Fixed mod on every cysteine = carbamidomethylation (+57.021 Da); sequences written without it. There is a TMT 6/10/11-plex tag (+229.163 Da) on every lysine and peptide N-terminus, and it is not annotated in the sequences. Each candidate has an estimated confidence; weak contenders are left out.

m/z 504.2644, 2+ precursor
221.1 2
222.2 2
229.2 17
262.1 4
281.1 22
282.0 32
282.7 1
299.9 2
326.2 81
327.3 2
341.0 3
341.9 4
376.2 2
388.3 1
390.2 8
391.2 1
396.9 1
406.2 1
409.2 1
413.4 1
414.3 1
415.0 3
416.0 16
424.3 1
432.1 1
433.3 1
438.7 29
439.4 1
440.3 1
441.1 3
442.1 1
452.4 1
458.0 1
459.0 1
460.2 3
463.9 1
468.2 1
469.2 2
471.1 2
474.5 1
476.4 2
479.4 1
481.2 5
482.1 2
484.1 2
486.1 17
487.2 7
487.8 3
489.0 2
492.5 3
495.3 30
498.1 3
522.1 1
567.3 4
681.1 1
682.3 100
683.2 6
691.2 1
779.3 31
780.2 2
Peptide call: SYSDPPL
Conf.: 90%
PTMs: only the fixed ones | Precursor error: -3.1 ppm | Explained intensity: 57% | Cleavages seen: 3 of 6 | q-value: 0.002 | Protein: Heterogeneous nuclear ribonucleoprotein F (Hnrnpf, Q794E4) | Organism: Rattus norvegicus | Measured neutral mass: 1006.514 Da | Cleavage: one end was not made by the enzyme | Residues the ladder does not order: S1-S3, P6-L7
Explained peaks: 229.2 = y2; 326.2 = y3; 441.1 = y4; 442.1 = y4 iso1; 495.3 = precursor-H2O^2+; 567.3 = b3; 682.3 = b4; 683.2 = b4 iso1; 779.3 = b5; 780.2 = b5 iso1

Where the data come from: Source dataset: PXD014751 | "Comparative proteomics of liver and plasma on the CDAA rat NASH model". The sample is from Rattus norvegicus. Sample conditions: strain: Han Wistar (RjHan:WI); time: 12 weeks on diet; diet: CDAA and CSAA animals mixed in one TMT plex. Proteins were cut into peptides with trypsin. Fragmentation: CID; instrument: Orbitrap Fusion Lumos. MS2 resolution: low (0.5 m/z tolerance).